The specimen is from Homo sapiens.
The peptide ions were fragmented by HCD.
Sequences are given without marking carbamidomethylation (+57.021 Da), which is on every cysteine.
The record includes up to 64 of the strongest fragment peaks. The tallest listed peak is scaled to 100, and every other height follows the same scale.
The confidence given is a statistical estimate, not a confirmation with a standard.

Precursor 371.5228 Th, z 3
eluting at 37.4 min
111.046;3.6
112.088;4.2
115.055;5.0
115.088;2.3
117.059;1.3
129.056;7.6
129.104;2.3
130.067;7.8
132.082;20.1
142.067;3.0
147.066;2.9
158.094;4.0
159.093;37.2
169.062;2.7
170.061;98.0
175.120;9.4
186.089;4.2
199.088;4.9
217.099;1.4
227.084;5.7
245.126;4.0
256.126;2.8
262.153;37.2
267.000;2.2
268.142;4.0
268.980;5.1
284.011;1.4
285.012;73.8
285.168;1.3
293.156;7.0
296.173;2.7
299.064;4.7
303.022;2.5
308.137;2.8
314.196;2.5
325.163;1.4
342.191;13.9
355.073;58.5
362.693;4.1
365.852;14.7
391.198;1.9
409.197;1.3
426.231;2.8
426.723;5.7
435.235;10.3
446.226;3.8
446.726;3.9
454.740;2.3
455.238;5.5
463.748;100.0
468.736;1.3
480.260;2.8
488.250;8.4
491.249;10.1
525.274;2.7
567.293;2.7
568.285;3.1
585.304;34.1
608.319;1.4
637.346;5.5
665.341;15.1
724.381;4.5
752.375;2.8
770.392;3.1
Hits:
1) WGQRPPESR, good
Modifications: none | Monoisotopic mass: 1111.5523 Da | Error: -5.1 ppm | Protein's organism: Homo sapiens
Peak labels:
111.046;3.6 ?
112.088;4.2 R-NH3 immonium
115.055;5.0 ?
115.088;2.3 ?
117.059;1.3 ?
129.056;7.6 ?
129.104;2.3 ?
130.067;7.8 ?
132.082;20.1 ?
142.067;3.0 ?
147.066;2.9 ?
158.094;4.0 y1-NH3
159.093;37.2 W immonium
169.062;2.7 ?
170.061;98.0 ?
175.120;9.4 y1
186.089;4.2 int GQ
199.088;4.9 ?
217.099;1.4 ?
227.084;5.7 ?
245.126;4.0 y2-NH3
256.126;2.8 b4-NH3++
262.153;37.2 y2
267.000;2.2 ?
268.142;4.0 ?
268.980;5.1 ?
284.011;1.4 ?
285.012;73.8 ?
285.168;1.3 int QR
293.156;7.0 y5++
296.173;2.7 ?
299.064;4.7 ?
303.022;2.5 ?
308.137;2.8 ?
314.196;2.5 ?
325.163;1.4 ?
342.191;13.9 int GQR
355.073;58.5 ?
362.693;4.1 y6-NH3++
365.852;14.7 precursor-NH3+++
391.198;1.9 y3
409.197;1.3 ?
426.231;2.8 y7-H2O++
426.723;5.7 y7-NH3++
435.235;10.3 y7++
446.226;3.8 ?
446.726;3.9 ?
454.740;2.3 y8-H2O++
455.238;5.5 y8-NH3++
463.748;100.0 y8++
468.736;1.3 ?
480.260;2.8 int RPPE
488.250;8.4 y4
491.249;10.1 ?
525.274;2.7 ?
567.293;2.7 y5-H2O
568.285;3.1 ?
585.304;34.1 y5
608.319;1.4 ?
637.346;5.5 ?
665.341;15.1 ?
724.381;4.5 y6-NH3
752.375;2.8 ?
770.392;3.1 ?